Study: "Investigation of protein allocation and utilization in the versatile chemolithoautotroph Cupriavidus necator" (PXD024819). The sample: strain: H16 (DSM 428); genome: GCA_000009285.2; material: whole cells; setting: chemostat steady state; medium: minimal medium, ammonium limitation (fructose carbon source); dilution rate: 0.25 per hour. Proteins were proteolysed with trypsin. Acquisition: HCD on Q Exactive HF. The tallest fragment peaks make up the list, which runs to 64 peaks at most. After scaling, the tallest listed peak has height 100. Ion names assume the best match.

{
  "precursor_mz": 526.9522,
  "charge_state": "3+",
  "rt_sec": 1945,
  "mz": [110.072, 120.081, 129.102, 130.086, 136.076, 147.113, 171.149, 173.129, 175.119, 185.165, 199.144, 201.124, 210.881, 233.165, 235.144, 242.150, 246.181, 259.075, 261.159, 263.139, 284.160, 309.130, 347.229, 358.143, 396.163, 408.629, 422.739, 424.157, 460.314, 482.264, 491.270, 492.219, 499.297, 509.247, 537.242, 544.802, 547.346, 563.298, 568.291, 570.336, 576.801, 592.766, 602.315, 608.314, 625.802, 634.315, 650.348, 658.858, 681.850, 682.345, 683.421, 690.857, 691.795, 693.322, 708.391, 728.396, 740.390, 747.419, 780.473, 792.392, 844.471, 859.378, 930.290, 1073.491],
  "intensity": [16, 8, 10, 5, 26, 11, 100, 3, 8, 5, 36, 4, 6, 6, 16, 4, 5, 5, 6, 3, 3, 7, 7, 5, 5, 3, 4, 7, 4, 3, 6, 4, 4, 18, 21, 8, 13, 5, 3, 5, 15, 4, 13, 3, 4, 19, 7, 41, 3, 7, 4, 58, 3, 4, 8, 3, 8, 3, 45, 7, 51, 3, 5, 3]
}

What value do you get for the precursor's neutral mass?
The calculation (m/z − 1.00728) × 3 returns 1577.835 Da.

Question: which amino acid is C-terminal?
Arginine (R).

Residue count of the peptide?
It has 15 residues.

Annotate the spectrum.
175.12 is y1 +R, 563.30 is y5, 747.42 is y7 +LA, 844.47 is y8 +P, 422.74 is y8 2+, 491.27 is y9 2+ +H, 576.80 is y11 2+ +GN, 634.32 is y12 2+ +D, 690.86 is y13 2+ +L, 740.39 is y14 2+ +V, 199.14 is b2 +VV, 499.30 is y5-CH4SO, 570.34 is y6-CH4SO, 683.42 is y7-CH4SO, 780.47 is y8-CH4SO, 544.80 is y11-CH4SO 2+, 568.29 is y11-NH3 2+, 602.32 is y12-CH4SO 2+, 625.80 is y12-NH3 2+, 658.86 is y13-CH4SO 2+, 681.85 is y13-H2O 2+, 682.35 is y13-NH3 2+, 708.39 is y14-CH4SO 2+, 171.15 is a2, 242.15 is int. LAG, 309.13 is int. GNH, 424.16 is int. DGNH, 110.07 is immonium H

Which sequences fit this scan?
1. VVLDGNHPLAGM[+15.9949]ALR (99%)

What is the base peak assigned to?
m/z 171.149, ion a2, the first 2 residues (VV), charge 1+, minus CO.

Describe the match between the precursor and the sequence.
Taking 526.9522 as the calculated m/z, the error equals 0.0 ppm.

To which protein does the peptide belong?
peptidylprolyl isomerase (slpA, Q0KCC2), residues 127 to 141 (other genes whose proteins hold it: 1).

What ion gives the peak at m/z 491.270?
The annotation at m/z 491.270 is y9 2+, which stands for the last 9 residues (HPLAGMALR), charge 2+.